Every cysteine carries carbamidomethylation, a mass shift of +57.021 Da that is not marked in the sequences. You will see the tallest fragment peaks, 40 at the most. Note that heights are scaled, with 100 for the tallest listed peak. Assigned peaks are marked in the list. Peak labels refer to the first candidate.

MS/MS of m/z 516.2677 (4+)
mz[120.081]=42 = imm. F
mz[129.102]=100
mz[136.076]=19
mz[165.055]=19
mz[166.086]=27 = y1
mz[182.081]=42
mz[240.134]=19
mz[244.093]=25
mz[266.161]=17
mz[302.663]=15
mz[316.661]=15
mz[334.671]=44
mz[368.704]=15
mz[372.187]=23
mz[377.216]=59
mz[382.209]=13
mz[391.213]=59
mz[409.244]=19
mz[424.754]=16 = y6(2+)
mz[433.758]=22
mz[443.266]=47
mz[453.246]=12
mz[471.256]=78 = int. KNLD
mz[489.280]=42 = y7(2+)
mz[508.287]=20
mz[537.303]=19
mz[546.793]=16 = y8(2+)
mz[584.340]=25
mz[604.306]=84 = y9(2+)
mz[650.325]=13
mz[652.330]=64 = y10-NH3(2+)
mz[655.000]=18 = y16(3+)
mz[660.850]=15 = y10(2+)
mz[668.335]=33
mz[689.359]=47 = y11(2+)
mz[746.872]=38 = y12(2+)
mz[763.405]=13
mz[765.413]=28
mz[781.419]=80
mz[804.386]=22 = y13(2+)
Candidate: VKNLDDGIDDERLRKEF 99%
Modified residues: none; Elemental formula: C88H144N26O31; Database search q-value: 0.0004; Protein match: Polyadenylate-binding protein 1 (PABPC1, P11940); Position in protein: 298-314; Taxon: Homo sapiens; Measured neutral mass: 2061.042 Da

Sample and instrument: This one is from Homo sapiens. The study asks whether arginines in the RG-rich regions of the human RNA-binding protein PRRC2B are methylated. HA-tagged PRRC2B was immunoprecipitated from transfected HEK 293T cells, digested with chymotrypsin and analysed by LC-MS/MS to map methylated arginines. Sample details: strain: HEK 293T; extract: chymotrypsin digest. Enzyme: chymotrypsin. Instrument = Q Exactive; fragmentation = HCD.